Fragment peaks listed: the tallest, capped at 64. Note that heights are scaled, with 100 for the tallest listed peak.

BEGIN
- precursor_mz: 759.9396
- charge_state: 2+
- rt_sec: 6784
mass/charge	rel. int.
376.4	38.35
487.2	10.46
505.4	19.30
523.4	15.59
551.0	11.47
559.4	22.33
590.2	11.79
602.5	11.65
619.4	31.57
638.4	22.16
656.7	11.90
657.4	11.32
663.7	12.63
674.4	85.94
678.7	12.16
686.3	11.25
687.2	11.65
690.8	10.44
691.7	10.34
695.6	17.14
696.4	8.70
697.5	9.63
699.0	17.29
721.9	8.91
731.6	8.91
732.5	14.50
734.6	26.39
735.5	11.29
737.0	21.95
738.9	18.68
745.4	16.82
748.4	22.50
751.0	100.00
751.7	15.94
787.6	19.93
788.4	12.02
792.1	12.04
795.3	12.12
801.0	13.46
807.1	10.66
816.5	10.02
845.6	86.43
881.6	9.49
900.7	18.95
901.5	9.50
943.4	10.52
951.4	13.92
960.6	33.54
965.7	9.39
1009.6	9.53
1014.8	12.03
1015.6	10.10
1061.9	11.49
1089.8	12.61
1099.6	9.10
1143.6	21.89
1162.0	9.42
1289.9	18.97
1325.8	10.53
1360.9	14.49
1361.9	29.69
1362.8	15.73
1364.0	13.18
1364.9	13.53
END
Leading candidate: [TMT6plex]-SLEDLLNEK[TMT6plex]
Match confidence: near certain, 99%
Modified residues: a TMT 6/10/11-plex tag on the N-terminus and a TMT 6/10/11-plex tag on K9 | Elemental formula: C61[13C]8H117N13[15N]2O22 | Calculated monoisotopic mass: 1517.8707 Da | Mass error: -4.0 ppm | Matched intensity: 43% | Protein match: Microtubule-associated tumor suppressor 1 homolog (Mtus1, Q5HZI1) | Protein positions: 1023-1031 | Protein's organism: Mus musculus | Precursor neutral mass: 1517.865 Da | Order not shown by the fragments: S1-L2
Fragment matches: 376.4 is y1, 505.4 is y2, 619.4 is y3, 732.5 is y4, 845.6 is y5, 960.6 is y6, 1089.8 is y7, 559.4 is b3, 674.4 is b4, 787.6 is b5, 900.7 is b6, 1014.8 is b7, 751.0 is parent-H2O++, 901.5 is b6 isotope

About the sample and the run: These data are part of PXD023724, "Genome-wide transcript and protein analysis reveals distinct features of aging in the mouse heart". The sample comes from Mus musculus. Whole hearts lysed in SDS buffer, reduced/alkylated, methanol/chloroform precipitated, Lys-C/trypsin digested, TMT 10-plex labelled, basic reversed-phase fractionated into 24 fractions, LC-MS/MS on Orbitrap Fusion. The sample: strain: Diversity Outbred; material: heart; mixed in run: 10 mice of ages 6, 12 and 18 months, both sexes. Peptides were generated by digestion with trypsin. Instrument used: Orbitrap Fusion. Fragmentation used: CID. The fragment scans are low resolution (about ±0.5 m/z).